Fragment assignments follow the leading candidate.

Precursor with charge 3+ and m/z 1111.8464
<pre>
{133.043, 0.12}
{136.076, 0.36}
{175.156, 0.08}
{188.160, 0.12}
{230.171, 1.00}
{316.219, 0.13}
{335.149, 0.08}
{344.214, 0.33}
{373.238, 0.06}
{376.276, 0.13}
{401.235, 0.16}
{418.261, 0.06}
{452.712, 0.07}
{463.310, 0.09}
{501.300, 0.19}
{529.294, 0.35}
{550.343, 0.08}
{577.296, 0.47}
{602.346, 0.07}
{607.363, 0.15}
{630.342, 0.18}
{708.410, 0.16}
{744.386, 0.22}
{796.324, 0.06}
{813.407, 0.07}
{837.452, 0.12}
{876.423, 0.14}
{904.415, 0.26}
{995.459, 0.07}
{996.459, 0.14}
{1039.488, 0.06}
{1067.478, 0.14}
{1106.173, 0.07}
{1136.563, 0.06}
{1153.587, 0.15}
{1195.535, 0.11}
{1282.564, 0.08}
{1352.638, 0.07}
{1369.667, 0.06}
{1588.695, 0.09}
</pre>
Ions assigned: 133.043 (immonium C(cam)), 136.076 (immonium Y), 230.171 (intact tag), 316.219 (a1), 344.214 (b1), 373.238 (a2), 376.276 (y1), 401.235 (b2), 463.310 (y2), 501.300 (a3), 529.294 (b3), 550.343 (y3), 577.296 (y8(2+)), 602.346 (a4), 607.363 (y4), 630.342 (b4), 708.410 (y5), 744.386 (b5), 837.452 (y6), 876.423 (a6), 904.415 (b6), 1039.488 (a7), 1067.478 (b7), 1106.173 (parent-NH3(3+)), 1136.563 (y8-NH3), 1153.587 (y8), 1195.535 (b8), 1282.564 (b9), 1352.638 (y10-NH3), 1369.667 (y10)
First choice: [TMT6plex]-NGQTNC[Carbamidomethyl]YQSYSTMSITDC[Carbamidomethyl]RETGSSK[TMT6plex], probability 99%
Modifications: a TMT 6/10/11-plex tag on the N-terminus, carbamidomethylation on C6, carbamidomethylation on C18 and a TMT 6/10/11-plex tag on K25 | Calculated mass: 3332.5113 Da | Precursor mass error: +1.8 ppm | Matched intensity: 87% | Bond coverage: 17 of 24 | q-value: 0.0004 | Protein: Ribonuclease pancreatic (RNASE1, P61823) | Location: 93-117 | Protein's organism: Bos taurus | Precursor neutral mass: 3332.517 Da | Order not fixed by the main ion series: Y10-I15, T16-D17, C18-R19

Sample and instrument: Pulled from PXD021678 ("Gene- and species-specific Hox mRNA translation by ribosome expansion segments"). The material is from Mus musculus. The proteins were cleaved with trypsin. Instrument and fragmentation method: LTQ Orbitrap Elite, HCD.